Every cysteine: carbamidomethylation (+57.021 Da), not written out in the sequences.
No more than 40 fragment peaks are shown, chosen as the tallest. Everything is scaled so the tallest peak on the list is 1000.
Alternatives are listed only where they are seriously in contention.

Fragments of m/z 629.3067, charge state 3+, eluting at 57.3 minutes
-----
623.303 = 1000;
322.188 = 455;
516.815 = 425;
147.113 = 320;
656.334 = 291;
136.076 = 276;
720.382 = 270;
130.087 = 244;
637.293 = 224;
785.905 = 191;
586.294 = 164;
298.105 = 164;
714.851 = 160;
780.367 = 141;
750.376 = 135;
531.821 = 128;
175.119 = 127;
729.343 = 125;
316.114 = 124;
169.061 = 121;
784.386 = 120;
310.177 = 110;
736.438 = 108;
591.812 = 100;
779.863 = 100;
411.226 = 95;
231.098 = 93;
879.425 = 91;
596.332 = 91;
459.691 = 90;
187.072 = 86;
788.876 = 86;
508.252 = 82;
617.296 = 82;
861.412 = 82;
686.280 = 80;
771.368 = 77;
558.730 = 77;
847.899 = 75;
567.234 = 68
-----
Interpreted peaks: 147.11 y1+ +K; 310.18 y2+ +Y; 411.23 y3+ +T; 784.39 y6+ +PFE; 591.81 y9++ +IER; 656.33 y10++ +E; 720.38 y11++ +K; 785.91 y12++ +M; 586.29 y14+++ +GE; 187.07 b2+ +EG; 316.11 b3+ +E; 788.88 b13++; 130.09 y1-NH3+; 169.06 b2-H2O+; 298.11 b3-H2O+; 686.28 b6-H2O+; 729.34 b12-H2O++; 779.86 b13-H2O++; 623.30 precursor-H2O+++; 231.10 int(ET); 136.08 imm Y; 780.37 b13-H2O++ isotope
Sequences that fit:
1. EGEMKEIERPFETYK 0.99
Modified residues: none
Elemental formula: C83H128N20O28S
Calculated mass: 1884.8928 Da
Mass error: +2.9 ppm
Bonds covered: 10 of 14
From protein: Proliferation marker protein Ki-67 (MKI67, P46013)
Protein's organism: Homo sapiens
Measured neutral mass: 1884.898 Da

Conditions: The sample derives from Homo sapiens. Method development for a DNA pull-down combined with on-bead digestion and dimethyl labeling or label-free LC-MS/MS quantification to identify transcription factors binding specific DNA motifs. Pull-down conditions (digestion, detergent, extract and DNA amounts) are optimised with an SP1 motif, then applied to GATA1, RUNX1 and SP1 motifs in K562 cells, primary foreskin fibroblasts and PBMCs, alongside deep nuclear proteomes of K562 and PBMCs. Sample conditions: treatment: SP1 motif DNA; method: label-free; digestion: trypsin and LysC. Enzyme: trypsin. Method used for fragmentation: HCD.